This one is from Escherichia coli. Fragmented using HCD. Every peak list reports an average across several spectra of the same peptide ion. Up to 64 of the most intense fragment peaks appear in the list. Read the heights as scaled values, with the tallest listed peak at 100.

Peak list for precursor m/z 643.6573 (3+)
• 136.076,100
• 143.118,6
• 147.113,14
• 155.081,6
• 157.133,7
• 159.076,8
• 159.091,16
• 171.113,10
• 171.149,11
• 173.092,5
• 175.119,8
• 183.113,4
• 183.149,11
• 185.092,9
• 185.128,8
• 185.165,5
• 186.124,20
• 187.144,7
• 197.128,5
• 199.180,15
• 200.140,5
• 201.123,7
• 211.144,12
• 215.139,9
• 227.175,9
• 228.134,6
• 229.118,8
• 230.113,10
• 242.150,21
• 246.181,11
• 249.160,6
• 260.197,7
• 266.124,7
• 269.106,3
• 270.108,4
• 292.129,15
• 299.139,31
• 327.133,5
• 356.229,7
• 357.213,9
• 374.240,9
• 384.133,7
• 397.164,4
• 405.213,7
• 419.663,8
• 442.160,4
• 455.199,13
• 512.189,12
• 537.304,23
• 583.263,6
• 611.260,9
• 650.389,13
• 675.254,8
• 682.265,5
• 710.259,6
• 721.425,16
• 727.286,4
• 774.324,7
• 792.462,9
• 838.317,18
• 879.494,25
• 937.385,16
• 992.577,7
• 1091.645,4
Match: YYDMHQVISAALYQVK (confidence 99%)
PTMs: none
Elemental formula: C89H133N21O25S
Theoretical neutral mass: 1927.9502 Da
Bonds covered: 13 of 15
From protein: UDP-galactopyranose mutase (glf, P37747)
Position in protein: 346-361
Order not fixed by the main ion series: M4-H5
Labelled peaks: y1 = 147.113, y2 = 246.181, y3 = 374.240, y4 = 537.304, y5 = 650.389, y6 = 721.425, y7 = 792.462, y8 = 879.494, y9 = 992.577, y10 = 1091.645, b2 = 327.133, b3 = 442.160, b5 = 710.259, b6 = 838.317, b6^2 = 419.663, b7 = 937.385, y3-18 = 356.229, y3-17 = 357.213, a2 = 299.139, a5 = 682.265, internal-AL-28 = 157.133, internal-SA = 159.076, internal-IS-18 = 183.113, internal-AL = 185.128, internal-QV-28 = 200.140, internal-IS = 201.123, internal-QV = 228.134, internal-SAA = 230.113, internal-HQ = 266.124, internal-MH = 269.106, internal-YQ = 292.129, internal-DMH = 384.133, internal-MHQ = 397.164, internal-LYQ = 405.213, internal-DMHQ = 512.189, immonium Y = 136.076